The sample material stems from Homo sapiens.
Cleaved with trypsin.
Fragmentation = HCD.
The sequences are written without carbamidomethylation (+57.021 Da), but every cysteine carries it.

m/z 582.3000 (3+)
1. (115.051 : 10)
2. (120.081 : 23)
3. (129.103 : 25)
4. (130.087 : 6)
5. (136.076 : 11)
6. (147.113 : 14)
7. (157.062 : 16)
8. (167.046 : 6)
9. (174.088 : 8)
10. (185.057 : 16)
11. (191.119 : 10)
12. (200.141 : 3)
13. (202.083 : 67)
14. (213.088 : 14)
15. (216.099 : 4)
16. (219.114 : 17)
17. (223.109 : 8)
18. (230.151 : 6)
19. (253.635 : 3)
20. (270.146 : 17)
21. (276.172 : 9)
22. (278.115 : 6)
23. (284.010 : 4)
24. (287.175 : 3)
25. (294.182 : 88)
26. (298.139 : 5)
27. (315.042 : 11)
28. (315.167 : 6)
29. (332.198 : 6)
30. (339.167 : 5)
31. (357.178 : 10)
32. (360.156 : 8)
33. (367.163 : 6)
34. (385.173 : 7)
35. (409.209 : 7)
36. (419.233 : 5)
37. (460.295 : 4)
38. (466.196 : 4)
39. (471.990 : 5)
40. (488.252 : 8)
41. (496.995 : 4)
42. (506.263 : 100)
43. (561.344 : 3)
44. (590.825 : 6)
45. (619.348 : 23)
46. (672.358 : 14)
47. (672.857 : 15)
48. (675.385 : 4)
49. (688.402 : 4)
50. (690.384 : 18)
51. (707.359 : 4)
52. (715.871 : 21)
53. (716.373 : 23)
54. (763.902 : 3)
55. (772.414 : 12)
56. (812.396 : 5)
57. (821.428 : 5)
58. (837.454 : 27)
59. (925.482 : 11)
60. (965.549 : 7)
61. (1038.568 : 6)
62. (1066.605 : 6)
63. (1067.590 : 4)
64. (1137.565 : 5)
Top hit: SNLSYNTKFAIPDFK, probability 90%
PTMs: none; Molecular formula: C81H121N19O24; Backbone bonds with an ion: 13 of 14
Fragment annotation: 120.081 immonium F | 129.103 y1-H2O | 130.087 y1-NH3 | 136.076 immonium Y | 147.113 y1 | 174.088 a2 | 185.057 b2-NH3 | 191.119 internal FA-CO | 202.083 b2 | 213.088 internal PD | 216.099 internal NT | 219.114 internal FA | 230.151 internal TK | 253.635 y4^2 | 276.172 y2-H2O | 278.115 internal YN | 287.175 a3 | 294.182 y2 | 298.139 b3-NH3 | 315.167 b3 | 332.198 internal FAI | 360.156 internal PDF | 385.173 b4-NH3 | 409.209 y3 | 419.233 y7^2 | 460.295 internal KFAI | 466.196 internal SYNT | 488.252 y4-H2O | 506.263 y4 | 590.825 y10^2 | 619.348 y5 | 672.358 y11^2 | 672.857 y11^2+i | 690.384 y6 | 707.359 y12-NH3^2 | 715.871 y12^2 | 716.373 y12^2+i | 763.902 y13-NH3^2 | 772.414 y13^2 | 837.454 y7 | 965.549 y8 | 1066.605 y9